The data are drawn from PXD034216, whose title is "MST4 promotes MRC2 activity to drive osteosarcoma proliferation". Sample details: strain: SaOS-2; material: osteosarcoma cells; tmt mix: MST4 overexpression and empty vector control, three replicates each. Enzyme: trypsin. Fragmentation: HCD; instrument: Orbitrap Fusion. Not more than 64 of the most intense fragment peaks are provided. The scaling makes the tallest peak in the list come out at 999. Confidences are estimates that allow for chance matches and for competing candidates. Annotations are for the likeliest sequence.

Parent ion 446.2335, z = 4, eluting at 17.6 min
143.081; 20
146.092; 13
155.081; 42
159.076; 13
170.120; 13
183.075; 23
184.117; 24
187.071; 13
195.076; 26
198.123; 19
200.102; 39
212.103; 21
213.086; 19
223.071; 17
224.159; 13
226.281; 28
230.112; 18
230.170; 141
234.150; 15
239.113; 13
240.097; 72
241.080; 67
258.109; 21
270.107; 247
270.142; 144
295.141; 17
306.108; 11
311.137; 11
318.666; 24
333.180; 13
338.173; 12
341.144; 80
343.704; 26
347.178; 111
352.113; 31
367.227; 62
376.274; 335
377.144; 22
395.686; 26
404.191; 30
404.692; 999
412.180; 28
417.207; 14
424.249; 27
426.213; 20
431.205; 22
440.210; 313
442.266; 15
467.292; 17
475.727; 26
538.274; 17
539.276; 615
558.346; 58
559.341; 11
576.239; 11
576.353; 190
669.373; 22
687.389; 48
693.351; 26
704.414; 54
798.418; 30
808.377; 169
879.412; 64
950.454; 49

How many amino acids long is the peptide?
Peptide length = 13 residues.

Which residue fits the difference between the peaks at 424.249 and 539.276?
The gap amounts to 115.027; the matching residue is aspartate (D) at residue mass 115.027.

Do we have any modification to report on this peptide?
Yes, modified as follows: a TMT 6/10/11-plex tag on the N-terminus and a TMT 6/10/11-plex tag on K13.

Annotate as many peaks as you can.
376.274,y1+
224.159,y2++
576.353,y3+
704.414,y4+
367.227,b1+
184.117,b1++
424.249,b2+
539.276,b3+
270.142,b3++
318.666,b4++
693.351,b5+
347.178,b5++
808.377,b6+
404.692,b6++
879.412,b7+
440.210,b7++
950.454,b8+
475.727,b8++
558.346,y3-H2O+
687.389,y4-NH3+
343.704,y4-H2O++
338.173,b5-H2O++
395.686,b6-H2O++
431.205,b7-H2O++
143.081,int AA
155.081,int PG
159.076,int DA-CO
187.071,int DA
200.102,int AQ
213.086,int DP
230.112,int QE-CO
240.097,int QE-H2O
258.109,int QE
270.107,int GDP
341.144,int PGDA
412.180,int PGDAA
230.170,tag ion

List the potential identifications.
(tmt)-HGDPGDAAQQEAK(tmt)
Probability correct: 99%

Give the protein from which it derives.
Programmed cell death protein 5 (PDCD5, O14737), residues 21 to 33.

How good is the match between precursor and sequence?
Error in ppm: -3.4 (calculated m/z 446.2350).

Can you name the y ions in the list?
y1, y2, y3 and y4.